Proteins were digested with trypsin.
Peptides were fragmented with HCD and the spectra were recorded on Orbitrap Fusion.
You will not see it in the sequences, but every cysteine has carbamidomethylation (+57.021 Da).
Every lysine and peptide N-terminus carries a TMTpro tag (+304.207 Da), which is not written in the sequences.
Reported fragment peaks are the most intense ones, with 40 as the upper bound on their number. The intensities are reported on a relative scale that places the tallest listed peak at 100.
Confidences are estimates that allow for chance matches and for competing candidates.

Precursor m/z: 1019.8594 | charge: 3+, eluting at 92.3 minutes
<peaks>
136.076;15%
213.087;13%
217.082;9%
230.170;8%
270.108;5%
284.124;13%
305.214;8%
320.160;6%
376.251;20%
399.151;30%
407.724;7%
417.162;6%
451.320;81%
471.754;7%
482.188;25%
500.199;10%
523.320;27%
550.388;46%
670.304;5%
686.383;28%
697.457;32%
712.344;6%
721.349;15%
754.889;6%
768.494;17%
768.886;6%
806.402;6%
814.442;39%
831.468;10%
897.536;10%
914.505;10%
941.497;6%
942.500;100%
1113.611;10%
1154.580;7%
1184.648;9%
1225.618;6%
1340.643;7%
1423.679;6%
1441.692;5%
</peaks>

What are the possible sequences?
AFYQQPDADTIGYVASEEAFVK
Probability correct: 0.99

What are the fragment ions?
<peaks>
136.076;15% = immonium Y
213.087;13% = internal PD
217.082;9% = internal DT
230.170;8% = ?
270.108;5% = ?
284.124;13% = internal PDA
305.214;8% = whole tag
320.160;6% = internal GYV
376.251;20% = b1
399.151;30% = internal PDAD
407.724;7% = ?
417.162;6% = internal ASEE
451.320;81% = y1
471.754;7% = ?
482.188;25% = ?
500.199;10% = internal PDADT
523.320;27% = b2
550.388;46% = y2
670.304;5% = ?
686.383;28% = b3
697.457;32% = y3
712.344;6% = ?
721.349;15% = ?
754.889;6% = ?
768.494;17% = y4
768.886;6% = ?
806.402;6% = ?
814.442;39% = b4
831.468;10% = ?
897.536;10% = y5
914.505;10% = a5
941.497;6% = ?
942.500;100% = b5
1113.611;10% = y7
1154.580;7% = b7
1184.648;9% = y8
1225.618;6% = b8
1340.643;7% = b9
1423.679;6% = b10-H2O
1441.692;5% = b10
</peaks>